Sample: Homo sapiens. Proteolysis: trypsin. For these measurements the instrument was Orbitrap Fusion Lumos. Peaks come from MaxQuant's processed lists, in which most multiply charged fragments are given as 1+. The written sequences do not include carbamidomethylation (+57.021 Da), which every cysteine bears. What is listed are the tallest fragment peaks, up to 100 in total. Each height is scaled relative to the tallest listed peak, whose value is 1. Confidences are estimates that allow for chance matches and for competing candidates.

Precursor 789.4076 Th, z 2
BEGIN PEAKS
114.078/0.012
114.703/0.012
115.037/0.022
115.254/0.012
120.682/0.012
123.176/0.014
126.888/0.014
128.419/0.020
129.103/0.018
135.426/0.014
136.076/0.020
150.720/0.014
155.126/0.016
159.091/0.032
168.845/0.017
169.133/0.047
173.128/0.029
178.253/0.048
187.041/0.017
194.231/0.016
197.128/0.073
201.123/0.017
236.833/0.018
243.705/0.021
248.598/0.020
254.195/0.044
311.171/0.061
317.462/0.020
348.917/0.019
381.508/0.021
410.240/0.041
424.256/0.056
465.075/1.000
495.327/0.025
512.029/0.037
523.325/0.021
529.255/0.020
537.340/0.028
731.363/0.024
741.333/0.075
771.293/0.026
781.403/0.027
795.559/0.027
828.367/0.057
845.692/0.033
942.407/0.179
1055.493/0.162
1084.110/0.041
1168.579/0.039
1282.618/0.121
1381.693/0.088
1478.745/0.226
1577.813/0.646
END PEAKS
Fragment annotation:
155.126: y1+
169.133: a2+
197.128: b2+
254.195: y2+
311.171: internal PVN
410.240: b4+
424.256: internal PVNL
495.327: a5+
523.325: b5+
529.255: y4+
537.340: internal PVNLL
731.363: y13-NH3++
741.333: y6+
828.367: y7+
942.407: y8+
1055.493: y9+
1168.579: y10+
1282.618: y11+
1381.693: y12+
1478.745: y13+
1577.813: parent+
Match: VPVNLLNSPDCDVK[Label:13C(6)15N(2)] (confident, 99%)
Elemental formula: C61[13C]6H112N16[15N]2O23S
Monoisotopic mass: 1576.8010 Da
Precursor error: -0.3 ppm
Bonds covered: 11 of 13
Taxon: Homo sapiens
Observed mass: 1576.801 Da